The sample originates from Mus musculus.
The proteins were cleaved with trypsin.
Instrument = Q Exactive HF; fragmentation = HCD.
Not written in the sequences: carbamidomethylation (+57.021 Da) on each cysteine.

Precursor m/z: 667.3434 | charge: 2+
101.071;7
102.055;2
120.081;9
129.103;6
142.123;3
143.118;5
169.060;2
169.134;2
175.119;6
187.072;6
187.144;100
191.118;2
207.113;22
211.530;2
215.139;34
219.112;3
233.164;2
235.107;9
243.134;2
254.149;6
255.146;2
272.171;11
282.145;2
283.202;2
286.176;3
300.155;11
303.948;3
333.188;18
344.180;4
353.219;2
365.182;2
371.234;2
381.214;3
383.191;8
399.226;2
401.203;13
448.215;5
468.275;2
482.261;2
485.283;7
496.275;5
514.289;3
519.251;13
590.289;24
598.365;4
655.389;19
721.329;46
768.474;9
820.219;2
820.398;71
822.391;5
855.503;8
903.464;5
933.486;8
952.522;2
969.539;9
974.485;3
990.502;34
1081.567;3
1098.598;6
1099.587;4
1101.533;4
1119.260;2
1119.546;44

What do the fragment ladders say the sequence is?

The neutral mass calculated from the precursor m/z 667.3434 and charge 2+ is 1332.672 Da.

y ions read from the C-terminal end; the starting point is water plus a proton (19.018):
y1 175.119: +156.101 = R
y3 333.188: +158.069 = perhaps A + S, or G + T (order unknown)
y4 448.215: +115.027 = D
y5 519.251: +71.036 = A
y6 590.289: +71.038 = A
y7 721.329: +131.040 = M
y8 820.398: +99.069 = V
y9 933.486: +113.088 = L/I
y10 990.502: +57.016 = G
y11 1119.546: +129.044 = E
Interval from the last y ion to the full peptide (MH+): 214.13 = perhaps L/I + T (order unknown)

b ions read from the N-terminal end; the starting point is a proton (1.007):
b2 215.139: +214.132 = perhaps L/I + T (order unknown)
b3 344.180: +129.041 = E
b4 401.203: +57.023 = G
b5 514.289: +113.086 = L/I

Partial sequence: [gap 214.132]EGLVMAAD[gap 158.069]R. Read L as L or I.

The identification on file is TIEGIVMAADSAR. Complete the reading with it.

The gap of 214.132 is TI, calculated 214.132.
The gap of 158.069 is SA, calculated 158.069.
Whole peptide: calculated 1332.671 Da, measured 1332.672.

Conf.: 99%
Fragment ions: {"187.14": "a2", "820.40": "y8", "721.33": "y7", "1119.55": "y11", "215.14": "b2", "990.50": "y10", "590.29": "y6", "333.19": "y3", "401.20": "b4", "519.25": "y5", "300.16": "IEG internal", "383.19": "b4-H2O", "933.49": "y9", "175.12": "y1", "187.07": "EG internal", "496.28": "b5-H2O", "448.22": "y4", "1101.53": "y11-H2O", "344.18": "b3", "514.29": "b5", "102.06": "imm(E)", "282.15": "IEG-H2O internal", "169.06": "EG-H2O internal", "243.13": "IE internal", "399.23": "EGIV internal"}